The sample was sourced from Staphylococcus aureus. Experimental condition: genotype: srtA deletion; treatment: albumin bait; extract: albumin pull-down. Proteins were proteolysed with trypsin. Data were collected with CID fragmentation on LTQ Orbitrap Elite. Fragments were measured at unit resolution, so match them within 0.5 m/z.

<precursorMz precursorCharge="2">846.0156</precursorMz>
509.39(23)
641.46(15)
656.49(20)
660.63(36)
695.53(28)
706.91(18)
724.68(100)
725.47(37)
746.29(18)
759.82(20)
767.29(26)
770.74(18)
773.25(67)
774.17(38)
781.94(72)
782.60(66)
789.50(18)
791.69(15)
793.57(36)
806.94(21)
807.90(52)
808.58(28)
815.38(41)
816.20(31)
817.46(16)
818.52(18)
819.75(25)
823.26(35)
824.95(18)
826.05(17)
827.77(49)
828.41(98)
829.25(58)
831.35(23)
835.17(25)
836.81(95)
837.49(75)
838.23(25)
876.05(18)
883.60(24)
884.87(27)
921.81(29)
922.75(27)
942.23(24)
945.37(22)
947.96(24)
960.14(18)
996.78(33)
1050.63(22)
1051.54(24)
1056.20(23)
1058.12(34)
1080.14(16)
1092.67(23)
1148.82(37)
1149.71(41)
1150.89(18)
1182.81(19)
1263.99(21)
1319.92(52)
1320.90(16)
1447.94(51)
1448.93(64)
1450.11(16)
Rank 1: KQTALVELLK(+58.01)HKPK (likely, 75%)
Precursor neutral mass: 1690.017 Da
Fragment ions:
509.39	y4
641.46	b6
660.63	b11^2+
695.53	y5
724.68	b12^2+
770.74	b7
773.25	b13^2+ or y13-18^2+
791.69	y6-17
808.58	y6
836.81	p-18^2+
883.60	b8
921.81	y7
996.78	b9
1050.63	y8
1149.71	y9
1150.89	y9 M+1
1182.81	b10
1319.92	b11
1320.90	b11 M+1
1447.94	b12